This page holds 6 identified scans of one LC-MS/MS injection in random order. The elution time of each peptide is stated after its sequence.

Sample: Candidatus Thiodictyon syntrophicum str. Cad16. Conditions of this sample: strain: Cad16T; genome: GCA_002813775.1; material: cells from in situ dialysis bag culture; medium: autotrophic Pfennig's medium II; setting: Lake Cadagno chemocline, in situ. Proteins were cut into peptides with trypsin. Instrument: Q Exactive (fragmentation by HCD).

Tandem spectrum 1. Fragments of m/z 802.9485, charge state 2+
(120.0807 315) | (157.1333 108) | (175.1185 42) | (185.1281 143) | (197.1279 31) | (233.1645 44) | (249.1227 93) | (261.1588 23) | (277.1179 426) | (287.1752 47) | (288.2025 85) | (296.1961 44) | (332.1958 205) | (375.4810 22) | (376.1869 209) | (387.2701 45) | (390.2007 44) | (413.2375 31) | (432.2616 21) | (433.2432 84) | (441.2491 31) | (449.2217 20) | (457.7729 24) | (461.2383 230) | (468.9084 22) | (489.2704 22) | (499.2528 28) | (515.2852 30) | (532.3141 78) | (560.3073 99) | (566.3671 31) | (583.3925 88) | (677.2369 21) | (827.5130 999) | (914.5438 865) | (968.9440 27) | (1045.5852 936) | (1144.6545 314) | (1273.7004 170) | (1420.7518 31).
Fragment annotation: y1 = 175.1185; y2 = 288.2025; y3 = 387.2701; y5 = 583.3925; y7 = 827.5130; y8 = 914.5438; y8(2+) = 457.7729; y9 = 1045.5852; y10 = 1144.6545; y11 = 1273.7004; y12 = 1420.7518; b2 = 185.1281; b3 = 332.1958; b4 = 461.2383; b5 = 560.3073; y5-NH3 = 566.3671; a2 = 157.1333; a4 = 433.2432; a5 = 532.3141; int(PV) = 197.1279; int(LF-CO) = 233.1645; int(FE-CO) = 249.1227; int(LF) = 261.1588; int(FE) = 277.1179; int(PVV) = 296.1961; int(FEV) = 376.1869; int(LFE) = 390.2007; int(PFPV) = 441.2491; int(LFEV) = 489.2704; immonium F = 120.0807
Call: ALFEVMSPFPVVIR - very high, 99%
Retention time: 94.4 min

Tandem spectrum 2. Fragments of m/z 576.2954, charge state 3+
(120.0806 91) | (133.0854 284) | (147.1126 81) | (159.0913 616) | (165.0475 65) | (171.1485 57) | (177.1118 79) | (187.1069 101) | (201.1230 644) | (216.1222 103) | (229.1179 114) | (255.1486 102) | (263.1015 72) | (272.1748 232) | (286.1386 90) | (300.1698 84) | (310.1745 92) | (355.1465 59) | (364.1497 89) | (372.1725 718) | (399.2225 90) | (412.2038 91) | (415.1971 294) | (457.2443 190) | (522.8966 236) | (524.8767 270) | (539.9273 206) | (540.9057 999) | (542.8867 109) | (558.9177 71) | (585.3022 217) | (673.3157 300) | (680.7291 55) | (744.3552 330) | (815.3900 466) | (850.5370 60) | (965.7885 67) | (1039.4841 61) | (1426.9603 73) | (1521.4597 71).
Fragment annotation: y1 = 147.1126; y2 = 310.1745; y3 = 457.2443; y5 = 673.3157; y6 = 744.3552; y7 = 815.3900; b2 = 229.1179; b3 = 415.1971; b5 = 585.3022; a2 = 201.1230; int(IW-CO) = 272.1748; int(GLD) = 286.1386; int(IW) = 300.1698; int(SEF) = 364.1497; int(IGLD) = 399.2225; immonium F = 120.0806; immonium W = 159.0913
Call: DIWIGLDVAASEFYK - very high, 99%
Retention time: 97.0 min

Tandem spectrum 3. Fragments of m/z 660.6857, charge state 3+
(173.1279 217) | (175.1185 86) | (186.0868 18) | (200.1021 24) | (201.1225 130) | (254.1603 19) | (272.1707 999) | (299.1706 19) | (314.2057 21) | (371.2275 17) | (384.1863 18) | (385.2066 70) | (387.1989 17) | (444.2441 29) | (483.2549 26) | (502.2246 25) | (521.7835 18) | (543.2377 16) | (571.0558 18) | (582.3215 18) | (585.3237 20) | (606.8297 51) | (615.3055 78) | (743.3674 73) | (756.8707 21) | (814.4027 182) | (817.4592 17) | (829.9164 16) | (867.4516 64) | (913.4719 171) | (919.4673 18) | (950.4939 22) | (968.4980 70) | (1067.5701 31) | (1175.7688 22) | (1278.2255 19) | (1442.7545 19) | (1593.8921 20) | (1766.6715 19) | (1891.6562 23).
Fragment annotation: y1 = 175.1185; y2 = 272.1707; y3 = 387.1989; y4 = 502.2246; y5 = 615.3055; y6 = 743.3674; y7 = 814.4027; y8 = 913.4719; b2 = 201.1225; b3 = 314.2057; b4 = 371.2275; b6 = 585.3237; b10 = 968.4980; b11 = 1067.5701; y2-H2O = 254.1603; b10-H2O = 950.4939; a2 = 173.1279; int(AQ) = 200.1021; int(VAQ) = 299.1706; int(PATN) = 384.1863; int(IGVD) = 385.2066; int(PATNV) = 483.2549; int(PATNVV) = 582.3215
Call: TVIGVDPATNVVAQIDDPR - very high, 99%
Retention time: 78.3 min

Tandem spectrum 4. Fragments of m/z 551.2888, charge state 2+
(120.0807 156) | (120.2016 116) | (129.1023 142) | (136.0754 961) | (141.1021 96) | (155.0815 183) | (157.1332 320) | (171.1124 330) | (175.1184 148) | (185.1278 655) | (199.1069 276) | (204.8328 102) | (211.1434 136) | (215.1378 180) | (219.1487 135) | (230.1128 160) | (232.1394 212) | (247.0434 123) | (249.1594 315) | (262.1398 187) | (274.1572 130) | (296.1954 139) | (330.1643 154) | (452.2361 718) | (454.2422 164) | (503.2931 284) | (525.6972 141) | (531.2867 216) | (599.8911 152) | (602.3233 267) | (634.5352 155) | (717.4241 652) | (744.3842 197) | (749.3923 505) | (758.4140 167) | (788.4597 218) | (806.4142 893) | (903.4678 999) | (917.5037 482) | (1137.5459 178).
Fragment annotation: y1 = 175.1184; y4 = 531.2867; y5 = 602.3233; y6 = 749.3923; y7 = 806.4142; y8 = 903.4678; y8(2+) = 452.2361; b2 = 199.1069; a2 = 171.1124; immonium F = 120.0807
Call: PTPGFAIENR - very high, 99%
Retention time: 40.4 min

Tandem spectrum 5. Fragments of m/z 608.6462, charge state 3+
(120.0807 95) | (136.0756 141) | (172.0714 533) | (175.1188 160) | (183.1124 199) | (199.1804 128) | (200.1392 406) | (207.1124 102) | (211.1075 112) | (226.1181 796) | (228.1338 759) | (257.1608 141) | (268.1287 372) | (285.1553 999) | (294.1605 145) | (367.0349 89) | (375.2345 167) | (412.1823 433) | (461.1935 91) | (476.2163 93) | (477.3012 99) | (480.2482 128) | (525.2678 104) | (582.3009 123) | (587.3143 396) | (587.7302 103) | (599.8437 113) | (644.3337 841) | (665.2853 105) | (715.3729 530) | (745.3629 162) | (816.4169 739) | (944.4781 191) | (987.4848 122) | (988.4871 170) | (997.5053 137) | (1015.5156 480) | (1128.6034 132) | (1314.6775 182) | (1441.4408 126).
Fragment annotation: y1 = 175.1188; y3 = 375.2345; y5 = 587.3143; y5(2+) = 294.1605; y6 = 644.3337; y7 = 715.3729; y8 = 816.4169; y9 = 944.4781; y10 = 1015.5156; y11 = 1128.6034; b2 = 172.0714; b3 = 285.1553; y10-H2O = 997.5053; b3-NH3 = 268.1287; a3 = 257.1608; int(PQ) = 226.1181; int(PQGE) = 412.1823; int(PQGEI) = 525.2678
Call: NGIPQGEIAQTAGPDTVR - very high, 99%
Retention time: 46.2 min

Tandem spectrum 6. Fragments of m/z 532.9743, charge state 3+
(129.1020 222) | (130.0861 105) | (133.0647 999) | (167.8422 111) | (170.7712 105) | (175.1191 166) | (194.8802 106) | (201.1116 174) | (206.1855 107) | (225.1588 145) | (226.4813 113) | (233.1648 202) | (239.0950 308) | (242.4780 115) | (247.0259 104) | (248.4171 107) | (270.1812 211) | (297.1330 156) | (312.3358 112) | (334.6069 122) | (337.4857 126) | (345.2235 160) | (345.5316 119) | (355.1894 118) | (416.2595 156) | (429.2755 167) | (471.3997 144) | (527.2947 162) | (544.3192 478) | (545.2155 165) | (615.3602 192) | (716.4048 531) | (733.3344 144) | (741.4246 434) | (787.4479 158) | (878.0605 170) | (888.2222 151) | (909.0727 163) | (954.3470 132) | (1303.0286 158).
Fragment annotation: y1 = 175.1191; y3 = 345.2235; y4 = 416.2595; y5 = 544.3192; y6 = 615.3602; y7 = 716.4048; y8 = 787.4479; b3 = 270.1812; a2 = 129.1020; precursor-NH3(3+) = 527.2947
Call: GVILAQDLATAQAAVR - very high, 99%
Retention time: 69.8 min